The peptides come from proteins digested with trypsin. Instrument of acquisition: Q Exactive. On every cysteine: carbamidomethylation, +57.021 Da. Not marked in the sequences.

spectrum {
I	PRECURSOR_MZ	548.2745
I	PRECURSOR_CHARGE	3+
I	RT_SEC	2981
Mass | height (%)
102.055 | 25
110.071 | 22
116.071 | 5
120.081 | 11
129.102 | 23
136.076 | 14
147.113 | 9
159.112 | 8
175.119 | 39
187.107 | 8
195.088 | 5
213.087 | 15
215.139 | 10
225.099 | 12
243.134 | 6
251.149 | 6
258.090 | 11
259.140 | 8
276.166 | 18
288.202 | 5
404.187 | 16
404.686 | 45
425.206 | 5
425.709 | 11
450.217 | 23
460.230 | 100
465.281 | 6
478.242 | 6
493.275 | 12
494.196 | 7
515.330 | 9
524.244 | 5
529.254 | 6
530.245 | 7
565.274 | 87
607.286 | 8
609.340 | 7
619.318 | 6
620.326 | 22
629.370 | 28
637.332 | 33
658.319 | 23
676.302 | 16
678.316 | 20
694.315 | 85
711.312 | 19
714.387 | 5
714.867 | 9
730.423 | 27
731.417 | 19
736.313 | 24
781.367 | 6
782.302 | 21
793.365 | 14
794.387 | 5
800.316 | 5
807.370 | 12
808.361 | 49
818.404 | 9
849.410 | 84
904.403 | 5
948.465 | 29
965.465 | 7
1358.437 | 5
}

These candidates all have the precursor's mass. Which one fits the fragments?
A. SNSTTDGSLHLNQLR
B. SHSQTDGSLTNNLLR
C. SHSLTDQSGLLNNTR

B fits best. The counts of b and y ions that match are 3 for A, 8 for B and 5 for C.

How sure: 0.99
What each peak is: 175.119 -> y1 | 629.370 -> y5 | 730.423 -> y6 | 110.071 -> imm. H | 782.302 -> b8-H2O | 678.316 -> b13 2+ | 225.099 -> b2 | 515.330 -> y4 | 288.202 -> y2 | 800.316 -> b8